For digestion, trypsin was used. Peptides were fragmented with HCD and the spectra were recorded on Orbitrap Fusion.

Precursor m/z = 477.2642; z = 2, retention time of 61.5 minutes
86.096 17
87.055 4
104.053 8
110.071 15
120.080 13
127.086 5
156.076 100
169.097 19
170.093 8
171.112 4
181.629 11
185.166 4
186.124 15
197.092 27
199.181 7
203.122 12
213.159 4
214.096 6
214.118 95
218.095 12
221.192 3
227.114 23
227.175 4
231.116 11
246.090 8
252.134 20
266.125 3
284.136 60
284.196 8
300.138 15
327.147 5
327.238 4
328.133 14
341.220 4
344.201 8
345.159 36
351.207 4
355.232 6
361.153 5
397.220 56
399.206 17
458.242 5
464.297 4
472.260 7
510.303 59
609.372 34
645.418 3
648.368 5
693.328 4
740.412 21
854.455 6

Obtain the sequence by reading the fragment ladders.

Precursor m/z = 477.2642, charge = 2+, neutral mass = 952.514 Da.

y fragments, read from the C-terminus, starting with one water and one proton (19.018):
y1 156.076: +137.058 = H
y2 227.114: +71.038 = A
y3 284.136: +57.022 = G
y4 397.220: +113.084 = L/I
y5 510.303: +113.083 = L/I
y6 609.372: +99.069 = V
y7 740.412: +131.040 = M
y8 854.455: +114.043 = N
Intact peptide (MH+) less the final y ion: 99.07 = V

b series from the N-terminal end, starting value H+ (1.007):
b2 214.118: +213.111 = possibly G + R, or N + V (order not shown)
b3 345.159: +131.041 = M

Match = VNMVIIGAH, mass (calc.) = 952.516 Da. The ladders do not distinguish L from I.

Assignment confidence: very high, 99%
Identified fragments:
- y1, 156.076
- b2, 214.118
- y3, 284.136
- y5, 510.303
- y4, 397.220
- b3, 345.159
- y6, 609.372
- b2-NH3, 197.092
- y2, 227.114
- y7, 740.412
- imm L/I, 86.096
- imm H, 110.071
- a2, 186.124
- b3-NH3, 328.133
- int(NM-CO), 218.095
- int(MV-CO), 203.122
- int(MV), 231.116
- int(MVI), 344.201
- int(IIG), 284.196
- int(NM), 246.090
- imm M, 104.053
- int(II-CO), 199.181
- y8, 854.455
- int(IIGA), 355.232
- int(NMVI), 458.242
- b3-H2O, 327.147
- int(II), 227.175
- int(VI-CO), 185.166
- int(IG), 171.112
- int(VI), 213.159
- imm N, 87.055
- y3-H2O, 266.125